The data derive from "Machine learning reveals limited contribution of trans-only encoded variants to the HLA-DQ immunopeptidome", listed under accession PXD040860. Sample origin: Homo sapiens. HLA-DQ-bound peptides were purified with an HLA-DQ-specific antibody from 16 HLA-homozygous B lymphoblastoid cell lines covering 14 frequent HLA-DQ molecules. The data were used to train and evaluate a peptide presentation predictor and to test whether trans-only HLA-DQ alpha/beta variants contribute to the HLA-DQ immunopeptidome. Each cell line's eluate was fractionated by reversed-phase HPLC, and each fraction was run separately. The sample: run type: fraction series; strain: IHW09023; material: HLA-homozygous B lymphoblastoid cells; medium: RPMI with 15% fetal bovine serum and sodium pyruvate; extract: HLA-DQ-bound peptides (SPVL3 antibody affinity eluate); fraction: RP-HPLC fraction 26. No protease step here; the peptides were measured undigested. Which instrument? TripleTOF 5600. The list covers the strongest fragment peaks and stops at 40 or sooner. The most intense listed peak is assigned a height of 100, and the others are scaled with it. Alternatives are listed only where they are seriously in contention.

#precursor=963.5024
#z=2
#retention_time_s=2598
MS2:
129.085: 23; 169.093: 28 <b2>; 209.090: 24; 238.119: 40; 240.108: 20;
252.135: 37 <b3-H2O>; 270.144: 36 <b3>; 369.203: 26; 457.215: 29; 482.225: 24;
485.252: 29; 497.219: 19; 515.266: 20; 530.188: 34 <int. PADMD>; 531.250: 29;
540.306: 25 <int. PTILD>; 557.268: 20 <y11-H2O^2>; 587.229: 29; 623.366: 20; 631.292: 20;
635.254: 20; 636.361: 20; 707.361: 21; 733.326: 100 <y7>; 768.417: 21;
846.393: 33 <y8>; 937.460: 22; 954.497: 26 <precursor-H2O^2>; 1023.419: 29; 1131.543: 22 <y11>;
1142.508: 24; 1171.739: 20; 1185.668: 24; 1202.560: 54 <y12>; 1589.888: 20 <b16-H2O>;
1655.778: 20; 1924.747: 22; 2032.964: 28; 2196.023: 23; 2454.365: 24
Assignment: APTILDIAGLDIPADMDGK (confidence 90%)
Modified residues: none
Monoisotopic mass: 1924.9816 Da
Mass error: +4.5 ppm
Cleavages seen: 6 of 18
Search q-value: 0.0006
From protein: Extracellular sulfatase Sulf-2 (SULF2, Q8IWU5)
Protein positions: 366-384
Organism: Homo sapiens